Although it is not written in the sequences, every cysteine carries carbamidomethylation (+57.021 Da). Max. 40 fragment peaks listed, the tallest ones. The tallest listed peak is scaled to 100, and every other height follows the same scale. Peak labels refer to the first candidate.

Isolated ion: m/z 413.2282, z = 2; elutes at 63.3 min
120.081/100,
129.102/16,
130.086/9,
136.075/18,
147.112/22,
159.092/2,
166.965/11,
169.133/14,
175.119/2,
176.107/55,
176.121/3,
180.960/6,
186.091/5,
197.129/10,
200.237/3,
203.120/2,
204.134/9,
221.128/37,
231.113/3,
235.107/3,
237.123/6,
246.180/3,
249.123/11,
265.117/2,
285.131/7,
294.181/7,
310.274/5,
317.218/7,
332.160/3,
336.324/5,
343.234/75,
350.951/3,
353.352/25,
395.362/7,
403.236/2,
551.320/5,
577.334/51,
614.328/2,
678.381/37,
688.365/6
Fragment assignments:
y1	147.112
y2	246.180
y3	343.234
y5	577.334
y6	678.381
b2	249.123
y1-H2O	129.102
y1-NH3	130.086
b2-H2O	231.113
a2	221.128
int(PV-CO)	169.133
int(PV)	197.129
int(YA)	235.107
int(TY-CO)	237.123
int(TY)	265.117
int(YAP)	332.160
imm F	120.081
imm Y	136.075
Best hit: FTYAPVK
ID confidence: near certain, 98%
Other contenders: none close
Formula: C41H60N8O10 | Mass error: -1.7 ppm | Cleavages seen: 5 of 6 | Observed mass: 824.442 Da

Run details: Source organism: Homo sapiens. The digestion used trypsin. These are HCD spectra.